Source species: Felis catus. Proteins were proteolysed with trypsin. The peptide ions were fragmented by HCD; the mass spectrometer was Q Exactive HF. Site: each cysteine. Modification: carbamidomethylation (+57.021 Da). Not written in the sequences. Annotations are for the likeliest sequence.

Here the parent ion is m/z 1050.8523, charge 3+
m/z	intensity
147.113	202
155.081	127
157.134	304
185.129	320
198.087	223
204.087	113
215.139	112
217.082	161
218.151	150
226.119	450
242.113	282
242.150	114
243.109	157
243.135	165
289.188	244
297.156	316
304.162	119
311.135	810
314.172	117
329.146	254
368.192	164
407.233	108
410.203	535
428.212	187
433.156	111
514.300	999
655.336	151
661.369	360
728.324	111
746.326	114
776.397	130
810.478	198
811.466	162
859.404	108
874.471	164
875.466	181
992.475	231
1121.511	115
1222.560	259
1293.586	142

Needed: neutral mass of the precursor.
First m/z − 1.00728, then × 3: 3149.535 Da.

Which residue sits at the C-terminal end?
K (lysine).

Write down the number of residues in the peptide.
It has 29 residues.

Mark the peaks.
y1 147.113
y2 218.151
y3 289.188
y5 514.300
y6 661.369
y7 776.397
y9 992.475
y10 1121.511
y11 1222.560
y12 1293.586
b2 185.129
b3 314.172
b7 746.326
b8 859.404
a2 157.134
int(TL) 215.139
int(ES) 217.082
int(PQ) 226.119
int(LQ) 242.150
int(NQ) 243.109
int(LE) 243.135
int(PQA) 297.156
int(PQAA) 368.192
int(ESSE) 433.156

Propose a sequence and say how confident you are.
ALESSEELLETANQTLQATESEDFPQAAK
Reliability: near certain, 99%
Also possible: none